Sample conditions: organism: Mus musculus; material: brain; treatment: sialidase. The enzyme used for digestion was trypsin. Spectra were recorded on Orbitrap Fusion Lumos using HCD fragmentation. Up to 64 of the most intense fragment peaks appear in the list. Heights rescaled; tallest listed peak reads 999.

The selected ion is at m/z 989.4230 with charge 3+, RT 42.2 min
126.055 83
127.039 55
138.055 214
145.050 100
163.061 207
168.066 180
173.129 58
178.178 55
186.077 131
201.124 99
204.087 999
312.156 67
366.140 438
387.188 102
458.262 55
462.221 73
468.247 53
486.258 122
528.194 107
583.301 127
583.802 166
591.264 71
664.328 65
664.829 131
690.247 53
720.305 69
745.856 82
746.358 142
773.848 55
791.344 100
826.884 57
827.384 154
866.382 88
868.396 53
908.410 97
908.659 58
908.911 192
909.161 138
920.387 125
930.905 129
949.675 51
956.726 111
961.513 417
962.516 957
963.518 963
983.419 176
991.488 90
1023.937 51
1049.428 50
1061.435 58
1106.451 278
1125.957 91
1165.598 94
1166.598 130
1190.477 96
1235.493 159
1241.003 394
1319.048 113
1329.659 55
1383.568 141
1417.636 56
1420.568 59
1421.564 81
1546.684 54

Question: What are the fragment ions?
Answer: y4 462.22 | y5 +E 591.26 | y6 +E 720.31 | y7 +A 791.34 | y8 +E 920.39 | y9 +E 1049.43 | y10 +G 1106.45 | y11 +E 1235.49 | y13 +GQ 1420.57 | y19^2+ 1061.44 | y20^2+ +E 1125.96 | y21^2+ +E 1190.48 | y22^2+ +T 1241.00 | y24^2+ +GV 1319.05 | y25^2+ +E 1383.57 | b2 +VT 201.12 | b4 +EG 387.19 | b5 +V 486.26 | b13 1417.64 | b14 +Q[+0.9840] 1546.68 | b14^2+ 773.85 | b16^2+ +GQ 866.38 | b17^2+ +E 930.91 | b19^2+ +GE 1023.94 | b3-18 312.16 | b5-18 468.25 | b8-18 827.38 | a2 173.13 | a5 458.26 | prec-18^3+ 983.42 | y13 isotope 1421.56

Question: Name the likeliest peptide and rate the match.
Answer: VTEGVTEEEDKEAQ[+0.9840]GQEGEEAEEGEEK [probable, 95%]

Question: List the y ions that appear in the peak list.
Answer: y4, y5, y6, y7, y8, y9, y10, y11, y13, y19, y20, y21, y22, y24 and y25.

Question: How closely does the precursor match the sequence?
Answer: The error is +5.1 ppm, given a calculated m/z of 989.4179.